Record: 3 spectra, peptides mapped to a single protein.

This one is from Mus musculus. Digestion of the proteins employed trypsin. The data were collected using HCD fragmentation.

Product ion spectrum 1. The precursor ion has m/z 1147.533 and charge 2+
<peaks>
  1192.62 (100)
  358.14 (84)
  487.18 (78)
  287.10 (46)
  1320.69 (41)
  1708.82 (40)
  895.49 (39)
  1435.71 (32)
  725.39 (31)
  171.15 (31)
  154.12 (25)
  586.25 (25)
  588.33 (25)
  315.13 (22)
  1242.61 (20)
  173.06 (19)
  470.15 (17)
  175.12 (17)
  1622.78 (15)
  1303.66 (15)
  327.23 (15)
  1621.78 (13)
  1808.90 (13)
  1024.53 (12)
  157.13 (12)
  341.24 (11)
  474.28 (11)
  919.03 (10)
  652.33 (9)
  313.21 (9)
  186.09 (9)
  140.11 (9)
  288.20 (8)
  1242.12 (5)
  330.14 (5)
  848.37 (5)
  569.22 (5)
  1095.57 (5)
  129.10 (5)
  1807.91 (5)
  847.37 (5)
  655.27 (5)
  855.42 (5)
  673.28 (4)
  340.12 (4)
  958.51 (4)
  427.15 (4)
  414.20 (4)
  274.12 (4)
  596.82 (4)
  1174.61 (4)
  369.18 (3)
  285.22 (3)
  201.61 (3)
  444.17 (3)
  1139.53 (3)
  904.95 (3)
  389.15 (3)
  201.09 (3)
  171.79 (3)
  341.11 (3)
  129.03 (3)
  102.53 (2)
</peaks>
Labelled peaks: {"175.12": "y(1)+", "288.20": "y(2)+", "474.28": "y(3)+", "588.33": "y(4)+", "725.39": "y(5)+", "895.49": "y(7)+", "1024.53": "y(8)+", "1095.57": "y(9)+", "1192.62": "y(10)+", "596.82": "y(10)++", "1320.69": "y(11)+", "1435.71": "y(12)+", "1621.78": "y(13)+", "1708.82": "y(14)+", "173.06": "b(1)+", "287.10": "b(2)+", "358.14": "b(3)+", "487.18": "b(4)+", "586.25": "b(5)+", "673.28": "b(6)+", "1174.61": "y(10)-H2O+", "1303.66": "y(11)-NH3+", "652.33": "y(11)-NH3++", "340.12": "b(3)-H2O+", "341.11": "b(3)-NH3+", "470.15": "b(4)-NH3+", "569.22": "b(5)-NH3+", "655.27": "b(6)-H2O+", "330.14": "a(3)+", "186.09": "NA internal", "201.09": "AE internal", "274.12": "SW internal", "315.13": "NAE internal", "389.15": "SWD internal", "414.20": "NAEV internal", "1622.78": "y(13)+ iso1"}
Candidate peptides: {"(carb)-ENAEVSWDQPAEGLHNWIR": "90%"}

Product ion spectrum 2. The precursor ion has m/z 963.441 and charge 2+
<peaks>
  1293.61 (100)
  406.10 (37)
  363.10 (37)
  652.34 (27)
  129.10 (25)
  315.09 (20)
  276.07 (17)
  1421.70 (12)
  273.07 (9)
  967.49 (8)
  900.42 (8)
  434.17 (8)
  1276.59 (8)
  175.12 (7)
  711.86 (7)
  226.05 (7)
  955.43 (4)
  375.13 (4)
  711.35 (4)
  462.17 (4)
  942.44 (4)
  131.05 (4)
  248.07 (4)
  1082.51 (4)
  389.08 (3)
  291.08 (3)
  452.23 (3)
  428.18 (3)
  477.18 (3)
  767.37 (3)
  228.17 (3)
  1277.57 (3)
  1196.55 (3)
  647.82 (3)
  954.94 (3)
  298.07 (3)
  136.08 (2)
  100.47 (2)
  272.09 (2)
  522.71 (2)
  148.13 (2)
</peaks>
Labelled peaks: {"175.12": "y(1)+", "452.23": "y(3)+", "652.34": "y(5)+", "767.37": "y(6)+", "967.49": "y(8)+", "1082.51": "y(9)+", "1196.55": "y(10)+", "1293.61": "y(11)+", "1421.70": "y(12)+", "711.35": "y(12)++", "131.05": "b(1)+", "291.08": "b(2)+", "406.10": "b(3)+", "1276.59": "y(11)-NH3+", "273.07": "b(2)-H2O+", "228.17": "VK internal", "248.07": "C(cam)D-CO internal", "276.07": "C(cam)D internal", "375.13": "C(cam)DV internal", "428.18": "PNDT internal", "136.08": "imm. Y"}
Candidate peptides: {"(carb)-SC(cam)DVKPNDTVDSLYNR": "90%"}

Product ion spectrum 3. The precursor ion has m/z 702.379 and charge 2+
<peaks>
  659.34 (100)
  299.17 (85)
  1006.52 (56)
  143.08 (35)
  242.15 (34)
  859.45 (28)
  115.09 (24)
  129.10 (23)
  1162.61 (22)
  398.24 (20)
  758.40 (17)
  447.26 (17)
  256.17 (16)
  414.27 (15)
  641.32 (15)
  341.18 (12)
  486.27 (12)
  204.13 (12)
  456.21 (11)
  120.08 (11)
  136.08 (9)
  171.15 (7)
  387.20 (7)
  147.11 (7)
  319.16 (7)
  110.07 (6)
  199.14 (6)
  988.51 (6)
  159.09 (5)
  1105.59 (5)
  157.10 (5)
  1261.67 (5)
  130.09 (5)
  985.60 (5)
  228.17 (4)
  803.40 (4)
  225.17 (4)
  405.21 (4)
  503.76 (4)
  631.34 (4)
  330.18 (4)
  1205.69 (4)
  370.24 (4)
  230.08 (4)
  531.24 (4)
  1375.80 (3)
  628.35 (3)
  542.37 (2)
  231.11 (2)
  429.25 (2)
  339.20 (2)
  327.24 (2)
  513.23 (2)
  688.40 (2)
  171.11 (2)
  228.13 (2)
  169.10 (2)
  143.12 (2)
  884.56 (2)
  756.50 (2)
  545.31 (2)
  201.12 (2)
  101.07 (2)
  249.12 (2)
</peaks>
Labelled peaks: {"147.11": "y(1)+", "204.13": "y(2)+", "319.16": "y(3)+", "447.26": "y(4)+", "659.34": "y(6)+", "758.40": "y(7)+", "859.45": "y(8)+", "1006.52": "y(9)+", "503.76": "y(9)++", "1105.59": "y(10)+", "1162.61": "y(11)+", "1261.67": "y(12)+", "631.34": "y(12)++", "143.08": "b(1)+", "242.15": "b(2)+", "299.17": "b(3)+", "398.24": "b(4)+", "545.31": "b(5)+", "129.10": "y(1)-H2O+", "130.09": "y(1)-NH3+", "429.25": "y(4)-H2O+", "641.32": "y(6)-H2O+", "988.51": "y(9)-H2O+", "628.35": "b(6)-H2O+", "115.09": "a(1)+", "370.24": "a(4)+", "157.10": "VG internal", "201.12": "TV internal", "231.11": "FT-H2O internal", "249.12": "FT internal", "256.17": "VGV internal", "341.18": "PDK internal", "405.21": "GVFT internal", "456.21": "PDKD internal", "513.23": "PDKDG internal", "120.08": "imm. F"}
Candidate peptides: {"(carb)-VVGVFTVPDKDGK": "90%"}

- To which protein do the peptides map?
  Mitochondrial 10-formyltetrahydrofolate dehydrogenase (Aldh1l2, Q8K009).

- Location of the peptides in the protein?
  VVGVFTVPDKDGK (48-60), SCDVKPNDTVDSLYNR (173-188), ENAEVSWDQPAEGLHNWIR (229-247).

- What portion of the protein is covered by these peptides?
  Out of 923 residues, 48; that is 5%.